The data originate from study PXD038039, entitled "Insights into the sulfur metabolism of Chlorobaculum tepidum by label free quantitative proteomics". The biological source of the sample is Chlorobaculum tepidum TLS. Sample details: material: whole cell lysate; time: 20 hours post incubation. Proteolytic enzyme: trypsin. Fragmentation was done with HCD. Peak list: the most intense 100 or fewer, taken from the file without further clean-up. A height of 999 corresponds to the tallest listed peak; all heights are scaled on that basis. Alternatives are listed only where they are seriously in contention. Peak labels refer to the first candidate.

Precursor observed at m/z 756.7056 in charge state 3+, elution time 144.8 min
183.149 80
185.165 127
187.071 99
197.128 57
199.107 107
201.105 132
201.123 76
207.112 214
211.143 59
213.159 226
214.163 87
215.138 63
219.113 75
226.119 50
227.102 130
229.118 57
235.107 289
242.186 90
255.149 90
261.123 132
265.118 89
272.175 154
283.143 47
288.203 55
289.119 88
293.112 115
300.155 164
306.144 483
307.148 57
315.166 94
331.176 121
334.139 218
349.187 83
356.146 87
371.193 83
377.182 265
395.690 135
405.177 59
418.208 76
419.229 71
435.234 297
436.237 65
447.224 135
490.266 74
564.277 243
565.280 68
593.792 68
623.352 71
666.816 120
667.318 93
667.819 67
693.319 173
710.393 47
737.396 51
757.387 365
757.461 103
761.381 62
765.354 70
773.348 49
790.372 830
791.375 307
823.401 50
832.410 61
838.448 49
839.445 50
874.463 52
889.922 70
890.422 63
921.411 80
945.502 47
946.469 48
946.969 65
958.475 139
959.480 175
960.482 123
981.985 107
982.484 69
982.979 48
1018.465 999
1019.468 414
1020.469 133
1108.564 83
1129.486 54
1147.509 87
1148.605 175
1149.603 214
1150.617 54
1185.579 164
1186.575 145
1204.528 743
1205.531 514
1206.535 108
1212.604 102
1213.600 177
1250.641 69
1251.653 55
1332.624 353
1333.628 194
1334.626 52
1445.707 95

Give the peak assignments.
internal DA: 187.071
internal EP-CO: 199.107
internal ID-CO: 201.123
internal AY-CO: 207.112
internal AF: 219.113
internal EP: 227.102
internal ID: 229.118
internal AY: 235.107
internal LK: 242.186
internal PY: 261.123
internal AID: 300.155
b3: 306.144
b3 M+1: 307.148
internal KGE: 315.166
internal DAF: 334.139
a4: 349.187
internal PEE: 356.146
internal AIDA: 371.193
b4: 377.182
y6²⁺: 395.690
y3-NH3: 418.208
internal AYAI: 419.229
y3: 435.234
y3 M+1: 436.237
internal IDAF: 447.224
b5: 490.266
y4: 564.277
y4 M+1: 565.280
y11²⁺: 666.816
y11²⁺ M+1: 667.318
y11²⁺ M+2: 667.819
y5: 693.319
y6-NH3: 773.348
y6: 790.372
y6 M+1: 791.375
b8: 823.401
y14²⁺: 832.410
y15²⁺: 889.922
y15²⁺ M+1: 890.422
y7: 921.411
y16²⁺: 946.469
y16²⁺ M+1: 946.969
y17²⁺: 981.985
y17²⁺ M+1: 982.484
y17²⁺ M+2: 982.979
y8: 1018.465
y8 M+1: 1019.468
y8 M+2: 1020.469
y9: 1147.509
y10: 1204.528
y10 M+1: 1205.531
y10 M+2: 1206.535
b12: 1250.641
b12 M+1: 1251.653
y11: 1332.624
y11 M+1: 1333.628
y11 M+2: 1334.626
y12: 1445.707

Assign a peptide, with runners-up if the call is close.
AAYAIDAFLKGEPMPEEPYR
Match confidence: firm, 98%
Next best: nothing close

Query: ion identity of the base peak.
mz=1018.465; ion=y8; description=the last 8 residues (PMPEEPYR), charge 1+

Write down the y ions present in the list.
y3, y4, y5, y6, y7, y8, y9, y10, y11, y12, y14, y15, y16 and y17.